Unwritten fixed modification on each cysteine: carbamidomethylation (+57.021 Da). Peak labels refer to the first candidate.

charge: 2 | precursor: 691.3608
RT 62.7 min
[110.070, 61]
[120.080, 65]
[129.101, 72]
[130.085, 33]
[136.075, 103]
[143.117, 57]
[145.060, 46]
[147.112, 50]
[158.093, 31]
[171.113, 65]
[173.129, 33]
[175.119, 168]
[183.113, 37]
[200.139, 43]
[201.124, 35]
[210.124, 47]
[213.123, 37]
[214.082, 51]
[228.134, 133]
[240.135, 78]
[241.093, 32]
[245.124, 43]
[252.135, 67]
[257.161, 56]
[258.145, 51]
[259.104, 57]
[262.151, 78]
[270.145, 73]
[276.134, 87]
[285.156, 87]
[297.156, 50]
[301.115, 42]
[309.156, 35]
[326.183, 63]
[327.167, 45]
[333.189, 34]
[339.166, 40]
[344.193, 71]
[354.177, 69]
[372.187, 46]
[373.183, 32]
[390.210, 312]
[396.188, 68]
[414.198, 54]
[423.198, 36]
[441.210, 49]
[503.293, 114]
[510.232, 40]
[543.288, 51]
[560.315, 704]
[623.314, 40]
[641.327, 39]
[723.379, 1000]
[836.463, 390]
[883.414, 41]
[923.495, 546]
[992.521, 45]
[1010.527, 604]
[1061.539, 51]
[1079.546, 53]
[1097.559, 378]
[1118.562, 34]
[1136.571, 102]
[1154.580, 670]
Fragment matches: 136.075 is Y immonium, 143.117 is internal GL-CO, 145.060 is internal GS, 158.093 is y1-NH3, 171.113 is internal GL, 173.129 is internal SL-CO, 175.119 is y1, 183.113 is internal SL-H2O, 200.139 is a3, 201.124 is internal SL, 210.124 is b3-H2O, 228.134 is b3, 240.135 is internal LGS-H2O, 245.124 is y2-NH3, 257.161 is a4, 258.145 is internal LGS, 262.151 is y2, 285.156 is b4, 333.189 is y3, 344.193 is a5, 354.177 is b5-H2O, 372.187 is b5, 373.183 is y4-NH3, 390.210 is y4, 441.210 is b6-H2O, 503.293 is y5, 543.288 is y6-NH3, 560.315 is y6, 641.327 is b8-H2O, 723.379 is y7, 836.463 is y8, 923.495 is y9, 1010.527 is y10, 1079.546 is y11-H2O, 1097.559 is y11, 1136.571 is y12-H2O, 1154.580 is y12
Plausible peptides:
  GGLGSSSLYGLGASR, 0.99
Modified residues: none
Mass error: +5.3 ppm
Backbone bonds with an ion: 12 of 14
From protein: Keratin, type II cytoskeletal 7 (KRT7, P08729)
Location: 32-46
Taxon: Homo sapiens
Order not shown by the fragments: G1-L3

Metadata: Taxonomy: Homo sapiens. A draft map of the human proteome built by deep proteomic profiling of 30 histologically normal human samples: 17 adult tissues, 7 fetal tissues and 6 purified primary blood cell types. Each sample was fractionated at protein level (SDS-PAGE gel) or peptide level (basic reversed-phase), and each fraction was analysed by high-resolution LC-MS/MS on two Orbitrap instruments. Conditions of this sample: clinical group: histologically normal; time: fetal; material: placenta; extract: basic reversed-phase peptide fractionation; method: basic reversed-phase fractionation, LTQ Orbitrap Elite; fraction: 20. Peptides were fragmented with HCD.